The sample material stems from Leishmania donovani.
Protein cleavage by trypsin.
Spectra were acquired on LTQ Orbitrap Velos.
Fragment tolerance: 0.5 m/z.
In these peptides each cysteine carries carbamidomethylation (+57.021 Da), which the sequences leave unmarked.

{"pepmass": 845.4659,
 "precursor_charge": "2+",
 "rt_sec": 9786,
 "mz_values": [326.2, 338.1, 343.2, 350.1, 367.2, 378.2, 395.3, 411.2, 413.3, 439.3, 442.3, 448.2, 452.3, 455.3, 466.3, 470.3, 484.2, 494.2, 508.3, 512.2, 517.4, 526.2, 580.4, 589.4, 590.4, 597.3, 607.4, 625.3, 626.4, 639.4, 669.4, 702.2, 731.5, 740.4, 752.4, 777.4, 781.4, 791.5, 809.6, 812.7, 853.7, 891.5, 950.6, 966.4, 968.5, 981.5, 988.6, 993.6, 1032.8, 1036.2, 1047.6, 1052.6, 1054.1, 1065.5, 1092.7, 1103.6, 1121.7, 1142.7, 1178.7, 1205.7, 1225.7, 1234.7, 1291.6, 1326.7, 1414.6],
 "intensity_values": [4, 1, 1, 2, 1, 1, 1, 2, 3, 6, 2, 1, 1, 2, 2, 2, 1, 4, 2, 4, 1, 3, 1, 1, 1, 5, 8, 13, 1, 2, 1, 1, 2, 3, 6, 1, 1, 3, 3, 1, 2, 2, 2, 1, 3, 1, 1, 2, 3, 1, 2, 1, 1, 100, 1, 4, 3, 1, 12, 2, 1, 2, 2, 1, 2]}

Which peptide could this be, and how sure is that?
{"VSPDLLPDITSTIYR": 0.98}

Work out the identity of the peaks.
740.4 y6+, 968.5 y8+, 1065.5 y9+, 1178.7 y10+, 1291.6 y11+, 752.4 y13++, 512.2 b5+, 625.3 b6+, 494.2 b5-H2O+, 607.4 b6-H2O+, 597.3 a6+, 809.6 a8+, 626.4 b6+ isotope

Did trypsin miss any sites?
No missed sites.

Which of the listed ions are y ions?
y6, y8, y9, y10, y11 and y13.

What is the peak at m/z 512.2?
m/z 512.2 corresponds to b5+, i.e. the first 5 residues (VSPDL), charge 1+.

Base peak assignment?
The annotation at m/z 1065.5 is y9+, which stands for the last 9 residues (PDITSTIYR), charge 1+.